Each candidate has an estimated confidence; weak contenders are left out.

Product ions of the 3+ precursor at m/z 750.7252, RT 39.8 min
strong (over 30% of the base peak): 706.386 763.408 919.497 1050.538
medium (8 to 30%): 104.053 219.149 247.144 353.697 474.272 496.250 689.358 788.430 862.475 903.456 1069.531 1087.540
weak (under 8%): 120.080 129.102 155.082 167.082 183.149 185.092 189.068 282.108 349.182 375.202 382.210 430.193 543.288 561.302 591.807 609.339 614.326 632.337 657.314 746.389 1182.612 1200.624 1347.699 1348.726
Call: FVVGASAGVDPSIMGVGPIFSSR 99%
Mods: none | Chemical formula: C101H160N26O30S | Calculated monoisotopic mass: 2249.1514 Da | Mass error: +1.0 ppm | Matched intensity: 93% | Backbone bonds with an ion: 16 of 22 | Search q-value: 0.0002 | From protein: Acetyl-CoA acetyltransferase (CPZ25_015195, A0A4V1GMA6) | Organism: Eubacterium maltosivorans | Observed mass: 2249.154 Da
Matched peaks: 763.408: y7 | 919.497: y9 | 706.386: y6 | 1050.538: y10 | 903.456: b10 | 1069.531: b12-H2O | 862.475: y8 | 247.144: b2 | 104.053: imm(M) | 496.250: y4 | 219.149: a2 | 353.697: y6²⁺ | 788.430: b9 | 1087.540: b12 | 689.358: b8 | 474.272: b5 | 1200.624: b13 | 543.288: b6-H2O | 120.080: imm(F) | 382.210: y7²⁺ | 349.182: y3 | 609.339: y5 | 189.068: int. MG | 1347.699: y13 | 561.302: b6 | 632.337: b7 | 1182.612: b13-H2O | 614.326: b7-H2O | 155.082: int. GP | 185.092: int. PS | 167.082: int. PS-H2O

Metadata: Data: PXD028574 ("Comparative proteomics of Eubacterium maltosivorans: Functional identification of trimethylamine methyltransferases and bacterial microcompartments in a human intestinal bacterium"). Sample origin: Eubacterium maltosivorans. The sample: material: cells; medium: basal medium with 2.5 g/L peptone and 2.5 g/L yeast extract; time: late exponential phase. Proteolysis: trypsin. The peptide ions were fragmented by HCD; the mass spectrometer was Orbitrap Exploris 480.